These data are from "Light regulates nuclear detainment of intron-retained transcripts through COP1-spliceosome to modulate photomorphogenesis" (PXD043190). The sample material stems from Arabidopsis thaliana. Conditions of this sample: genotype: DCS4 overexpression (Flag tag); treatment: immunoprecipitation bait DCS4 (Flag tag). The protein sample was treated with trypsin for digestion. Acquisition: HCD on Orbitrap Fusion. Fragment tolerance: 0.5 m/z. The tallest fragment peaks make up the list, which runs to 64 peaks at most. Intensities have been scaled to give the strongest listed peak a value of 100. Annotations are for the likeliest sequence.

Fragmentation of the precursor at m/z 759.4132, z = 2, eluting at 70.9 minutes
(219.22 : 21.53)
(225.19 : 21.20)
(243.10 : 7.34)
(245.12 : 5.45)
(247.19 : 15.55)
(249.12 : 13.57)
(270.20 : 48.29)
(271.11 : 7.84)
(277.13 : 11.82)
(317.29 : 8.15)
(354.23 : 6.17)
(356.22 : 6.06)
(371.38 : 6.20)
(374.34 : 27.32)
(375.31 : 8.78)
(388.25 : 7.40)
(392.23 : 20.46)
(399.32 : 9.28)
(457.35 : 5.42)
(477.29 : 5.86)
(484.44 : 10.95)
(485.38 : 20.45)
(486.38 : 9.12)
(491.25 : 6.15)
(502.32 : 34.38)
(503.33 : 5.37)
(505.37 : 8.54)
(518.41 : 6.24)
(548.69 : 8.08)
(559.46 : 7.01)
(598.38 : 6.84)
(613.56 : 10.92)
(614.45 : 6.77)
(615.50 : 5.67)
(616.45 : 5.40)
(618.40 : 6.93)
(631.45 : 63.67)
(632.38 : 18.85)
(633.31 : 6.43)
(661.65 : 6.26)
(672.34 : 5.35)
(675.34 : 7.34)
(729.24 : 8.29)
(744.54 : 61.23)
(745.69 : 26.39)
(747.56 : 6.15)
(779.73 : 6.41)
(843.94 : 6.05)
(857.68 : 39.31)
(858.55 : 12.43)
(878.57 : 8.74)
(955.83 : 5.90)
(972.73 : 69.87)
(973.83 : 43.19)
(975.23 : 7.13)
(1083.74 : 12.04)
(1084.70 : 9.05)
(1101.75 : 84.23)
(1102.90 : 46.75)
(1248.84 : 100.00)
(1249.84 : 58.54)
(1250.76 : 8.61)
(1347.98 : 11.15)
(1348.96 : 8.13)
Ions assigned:
317.29: y3
374.34: y4
502.32: y5
631.45: y6
744.54: y7
857.68: y8
972.73: y9
1101.75: y10
1248.84: y11
1347.98: y12
270.20: b3
661.65: b6
356.22: y4-H2O
484.44: y5-H2O
485.38: y5-NH3
613.56: y6-H2O
1083.74: y10-H2O
399.32: b4-H2O
518.41: a5
375.31: y4+i
486.38: y5-NH3+i
503.33: y5+i
632.38: y6+i
745.69: y7+i
858.55: y8+i
973.83: y9+i
1084.70: y10-H2O+i
1102.90: y10+i
1249.84: y11+i
1348.96: y12+i
Peptide: GLVFEDLLEQGGLK (0.99)
Mods: none
Elemental formula: C69H112N16O22
Calculated monoisotopic mass: 1516.8137 Da
Precursor error: -1.2 ppm
Bond coverage: 10 of 13
Peptide ends: one end was not made by the enzyme
Order not fixed by the main ion series: G1-L2, G12-K14